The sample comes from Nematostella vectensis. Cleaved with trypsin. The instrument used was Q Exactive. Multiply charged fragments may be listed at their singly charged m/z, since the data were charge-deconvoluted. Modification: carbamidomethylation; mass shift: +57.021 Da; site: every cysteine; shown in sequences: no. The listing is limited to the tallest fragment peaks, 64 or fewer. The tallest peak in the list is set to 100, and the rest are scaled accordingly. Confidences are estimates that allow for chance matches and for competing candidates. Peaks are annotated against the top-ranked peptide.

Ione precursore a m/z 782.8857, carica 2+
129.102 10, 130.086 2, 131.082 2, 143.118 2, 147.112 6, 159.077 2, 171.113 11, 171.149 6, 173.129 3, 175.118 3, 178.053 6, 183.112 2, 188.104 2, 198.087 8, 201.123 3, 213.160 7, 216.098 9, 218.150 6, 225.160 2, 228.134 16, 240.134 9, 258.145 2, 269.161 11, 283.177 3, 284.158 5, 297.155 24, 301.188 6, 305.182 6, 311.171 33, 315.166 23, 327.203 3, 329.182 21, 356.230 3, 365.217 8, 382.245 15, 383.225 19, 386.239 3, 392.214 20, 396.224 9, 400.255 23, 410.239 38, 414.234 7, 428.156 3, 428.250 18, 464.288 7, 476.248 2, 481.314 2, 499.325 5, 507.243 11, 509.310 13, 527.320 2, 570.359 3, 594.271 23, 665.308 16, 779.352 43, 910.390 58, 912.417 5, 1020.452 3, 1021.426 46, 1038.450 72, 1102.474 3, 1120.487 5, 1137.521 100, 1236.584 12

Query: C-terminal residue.
Residue: lysine (K).

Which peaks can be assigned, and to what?
y(1)+ +K at 147.112 | y(2)+ +A at 218.150 | y(3)+ +S at 305.182 | y(4)+ +S at 392.214 | y(5)+ +D at 507.243 | y(6)+ +S at 594.271 | y(7)+ +A at 665.308 | y(8)+ +N at 779.352 | y(9)+ +M at 910.390 | y(10)+ +Q at 1038.450 | y(11)+ +V at 1137.521 | y(12)+ +V at 1236.584 | b(2)+ +LG at 171.113 | b(3)+ +G at 228.134 | b(4)+ +T at 329.182 | b(5)+ +V at 428.250 | b(6)+ +V at 527.320 | y(1)-H2O+ at 129.102 | y(1)-NH3+ at 130.086 | y(2)-NH3+ at 201.123 | y(10)-NH3+ at 1021.426 | y(11)-NH3+ at 1120.487 | b(4)-H2O+ at 311.171 | b(5)-H2O+ at 410.239 | b(6)-H2O+ at 509.310 | a(2)+ at 143.118 | a(4)+ at 301.188 | a(5)+ at 400.255 | a(6)+ at 499.325 | internal GT-CO at 131.082 | internal GT at 159.077 | internal GGT-H2O at 198.087 | internal GGT at 216.098 | internal GTV-H2O at 240.134 | internal GTV at 258.145 | internal GGTV at 315.166 | internal VVQ at 327.203

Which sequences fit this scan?
LGGTVVQMNASDSSAK
How sure: 99%
Runners-up: none